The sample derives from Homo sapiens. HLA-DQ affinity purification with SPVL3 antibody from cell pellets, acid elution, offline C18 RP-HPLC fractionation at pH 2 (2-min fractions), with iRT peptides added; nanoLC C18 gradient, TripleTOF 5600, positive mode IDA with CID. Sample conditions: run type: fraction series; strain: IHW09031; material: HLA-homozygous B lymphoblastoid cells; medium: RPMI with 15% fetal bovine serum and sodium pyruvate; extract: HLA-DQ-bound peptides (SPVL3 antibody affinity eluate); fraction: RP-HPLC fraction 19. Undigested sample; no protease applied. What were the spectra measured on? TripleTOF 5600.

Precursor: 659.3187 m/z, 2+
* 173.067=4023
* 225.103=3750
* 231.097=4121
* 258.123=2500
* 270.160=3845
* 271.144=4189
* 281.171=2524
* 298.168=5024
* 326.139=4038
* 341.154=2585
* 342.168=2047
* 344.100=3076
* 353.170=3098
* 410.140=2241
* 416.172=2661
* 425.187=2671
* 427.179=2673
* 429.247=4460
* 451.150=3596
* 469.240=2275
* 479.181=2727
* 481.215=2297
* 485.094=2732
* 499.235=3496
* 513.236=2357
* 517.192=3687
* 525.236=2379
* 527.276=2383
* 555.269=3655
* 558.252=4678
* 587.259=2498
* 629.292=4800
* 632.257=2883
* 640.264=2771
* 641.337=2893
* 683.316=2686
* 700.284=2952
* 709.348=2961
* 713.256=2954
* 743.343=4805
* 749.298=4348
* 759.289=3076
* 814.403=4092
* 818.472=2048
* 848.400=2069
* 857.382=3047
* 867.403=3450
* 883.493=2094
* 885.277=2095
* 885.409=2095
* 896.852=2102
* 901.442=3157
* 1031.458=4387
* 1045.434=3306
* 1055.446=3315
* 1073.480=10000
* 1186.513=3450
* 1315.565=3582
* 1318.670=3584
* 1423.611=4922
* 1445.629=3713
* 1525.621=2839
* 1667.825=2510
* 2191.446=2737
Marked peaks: b_5 (416.172); b_7 (558.252); b_8 (629.292); b_13 (1073.480); b_14 (1186.513); y_8-NH3 (743.343); y_9-NH3 (814.403); y_10-NH3 (885.409); b_13-H2O (1055.446)
What it could be:
- DTAGAAAATGNGDIL | fairly confident, 90%
Chemical formula: C53H88N16O23 | Theoretical neutral mass: 1316.6208 Da | Bond coverage: 5 of 14 | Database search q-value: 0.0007 | Protein's organism: Homo sapiens | Neutral mass: 1316.623 Da